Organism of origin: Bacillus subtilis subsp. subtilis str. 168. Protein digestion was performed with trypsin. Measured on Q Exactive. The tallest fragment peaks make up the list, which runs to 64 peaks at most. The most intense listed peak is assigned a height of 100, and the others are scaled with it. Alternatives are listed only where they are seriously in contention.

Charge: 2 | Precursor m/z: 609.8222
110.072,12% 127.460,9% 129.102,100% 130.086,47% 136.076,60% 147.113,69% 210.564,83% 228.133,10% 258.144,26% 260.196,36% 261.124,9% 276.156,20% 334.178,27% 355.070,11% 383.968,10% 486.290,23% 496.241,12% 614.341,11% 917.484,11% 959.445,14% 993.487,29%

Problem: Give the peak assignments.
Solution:
147.113 → y1 +K
260.196 → y2 +I
486.290 → y4 +PE
614.341 → y5 +Q
993.487 → y8 +YTD
959.445 → b8
129.102 → y1-H2O
130.086 → y1-NH3
261.124 → internal PY
136.076 → Y immonium

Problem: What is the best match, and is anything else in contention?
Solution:
  KPYTDQPEIK (secure, 99%)

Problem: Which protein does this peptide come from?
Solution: Uncharacterized zinc protease YmfH (ymfH, O31766), residues 225 to 234.

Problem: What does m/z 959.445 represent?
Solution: m/z 959.445 is identified as b8, representing the first 8 residues (KPYTDQPE), charge 1+.

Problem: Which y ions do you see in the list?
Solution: y1, y2, y4, y5 and y8.

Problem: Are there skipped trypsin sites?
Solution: None present.